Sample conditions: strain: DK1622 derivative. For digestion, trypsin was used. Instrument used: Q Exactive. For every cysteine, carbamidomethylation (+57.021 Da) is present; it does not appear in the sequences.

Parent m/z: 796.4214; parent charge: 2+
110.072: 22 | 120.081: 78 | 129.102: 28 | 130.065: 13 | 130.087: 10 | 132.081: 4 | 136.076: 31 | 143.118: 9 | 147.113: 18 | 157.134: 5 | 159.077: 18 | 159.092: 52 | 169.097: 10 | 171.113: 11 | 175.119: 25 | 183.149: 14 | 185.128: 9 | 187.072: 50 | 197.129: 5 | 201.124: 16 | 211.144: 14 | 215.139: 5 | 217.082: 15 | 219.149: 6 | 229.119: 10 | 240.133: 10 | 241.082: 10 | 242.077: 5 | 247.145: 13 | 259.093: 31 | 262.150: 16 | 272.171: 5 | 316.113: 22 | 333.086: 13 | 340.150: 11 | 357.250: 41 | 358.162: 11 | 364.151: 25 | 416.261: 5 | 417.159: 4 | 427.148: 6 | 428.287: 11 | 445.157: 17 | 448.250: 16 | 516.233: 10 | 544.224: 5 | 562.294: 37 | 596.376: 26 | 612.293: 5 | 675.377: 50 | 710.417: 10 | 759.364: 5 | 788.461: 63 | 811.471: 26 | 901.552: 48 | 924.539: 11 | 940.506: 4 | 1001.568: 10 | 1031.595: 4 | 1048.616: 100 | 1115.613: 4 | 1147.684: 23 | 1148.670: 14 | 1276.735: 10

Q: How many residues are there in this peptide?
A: 14 residues long.

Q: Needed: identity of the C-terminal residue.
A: Arginine, i.e. R.

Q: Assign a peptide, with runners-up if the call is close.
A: GEEEVFLLLNSVSR
Reliability: 0.99

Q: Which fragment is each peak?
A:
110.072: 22 n/a | 120.081: 78 Imm-F | 129.102: 28 n/a | 130.065: 13 n/a | 130.087: 10 n/a | 132.081: 4 n/a | 136.076: 31 n/a | 143.118: 9 n/a | 147.113: 18 n/a | 157.134: 5 n/a | 159.077: 18 a2 | 159.092: 52 n/a | 169.097: 10 n/a | 171.113: 11 n/a | 175.119: 25 y1 | 183.149: 14 n/a | 185.128: 9 n/a | 187.072: 50 b2 | 197.129: 5 n/a | 201.124: 16 int. EV-CO | 211.144: 14 n/a | 215.139: 5 n/a | 217.082: 15 n/a | 219.149: 6 int. VF-CO | 229.119: 10 int. EV | 240.133: 10 n/a | 241.082: 10 int. EE-H2O | 242.077: 5 n/a | 247.145: 13 int. VF | 259.093: 31 int. EE | 262.150: 16 y2 | 272.171: 5 n/a | 316.113: 22 b3 | 333.086: 13 n/a | 340.150: 11 int. EEV-H2O | 357.250: 41 n/a | 358.162: 11 int. EEV | 364.151: 25 n/a | 416.261: 5 n/a | 417.159: 4 a4 | 427.148: 6 b4-H2O | 428.287: 11 n/a | 445.157: 17 b4 | 448.250: 16 y4 | 516.233: 10 a5 | 544.224: 5 b5 | 562.294: 37 y5 | 596.376: 26 n/a | 612.293: 5 n/a | 675.377: 50 y6 | 710.417: 10 n/a | 759.364: 5 n/a | 788.461: 63 y7 | 811.471: 26 n/a | 901.552: 48 y8 | 924.539: 11 n/a | 940.506: 4 n/a | 1001.568: 10 n/a | 1031.595: 4 y9-NH3 | 1048.616: 100 y9 | 1115.613: 4 n/a | 1147.684: 23 y10 | 1148.670: 14 n/a | 1276.735: 10 y11

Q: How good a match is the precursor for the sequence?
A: The deviation from the calculated m/z of 796.4199 is +1.8 ppm.